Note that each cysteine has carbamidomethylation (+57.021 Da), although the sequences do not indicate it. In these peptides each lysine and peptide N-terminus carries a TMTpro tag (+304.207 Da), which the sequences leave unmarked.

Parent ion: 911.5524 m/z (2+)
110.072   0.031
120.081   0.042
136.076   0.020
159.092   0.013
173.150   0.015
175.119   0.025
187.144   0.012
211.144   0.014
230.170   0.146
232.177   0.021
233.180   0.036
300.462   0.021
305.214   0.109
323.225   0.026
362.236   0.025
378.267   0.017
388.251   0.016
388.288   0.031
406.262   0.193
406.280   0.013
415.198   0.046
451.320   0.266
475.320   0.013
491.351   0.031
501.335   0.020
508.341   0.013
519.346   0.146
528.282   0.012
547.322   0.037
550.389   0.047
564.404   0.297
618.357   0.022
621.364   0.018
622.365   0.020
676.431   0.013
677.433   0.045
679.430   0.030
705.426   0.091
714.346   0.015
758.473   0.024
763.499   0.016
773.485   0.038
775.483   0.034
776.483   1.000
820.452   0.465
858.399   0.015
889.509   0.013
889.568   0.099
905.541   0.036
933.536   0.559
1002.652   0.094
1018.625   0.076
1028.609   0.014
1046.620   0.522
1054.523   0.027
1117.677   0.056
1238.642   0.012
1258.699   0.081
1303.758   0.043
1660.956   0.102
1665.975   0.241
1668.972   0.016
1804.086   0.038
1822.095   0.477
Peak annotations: y1 +K = 451.320 | y2 +L = 564.404 | y3 +D = 679.430 | y4 +P = 776.483 | y5 +I = 889.568 | y6 +L = 1002.652 | y7 +D = 1117.677 | y8 +W = 1303.758 | b1 +T = 406.262 | b2 +L = 519.346 | b3 +W = 705.426 | b4 +D = 820.452 | b5 +L = 933.536 | b6 +I = 1046.620 | b8 +PD = 1258.699 | y4-H2O = 758.473 | b2-H2O = 501.335 | b6-H2O = 1028.609 | a1 = 378.267 | a2 = 491.351 | a3 = 677.433 | a5 = 905.541 | a6 = 1018.625 | precursor = 1822.095 | int(IP) = 211.144 | int(LWD) = 415.198 | int(LWDL) = 528.282 | Imm-W = 159.092 | tag ion = 305.214
Possible peptides: {"TLWDLIPDLK": "99%"}
Modifications: only the fixed ones
Molecular formula: C74[13C]14H142N14[15N]4O22
Calculated monoisotopic mass: 1821.0897 Da
Error: +0.3 ppm
Share of listed intensity explained: 80%
Bonds covered: 9 of 9
Source protein: Leucine-rich PPR motif-containing protein, mitochondrial (LRPPRC, A0A9F2NB06)
Protein's organism: Python bivittatus
Order not shown by the fragments: none

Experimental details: This sample is of Python bivittatus origin. Proteins were subjected to digestion with trypsin. Source instrument: Q Exactive HF-X. Fragment m/z values are singly charged equivalents where a charge could be assigned, and as recorded otherwise.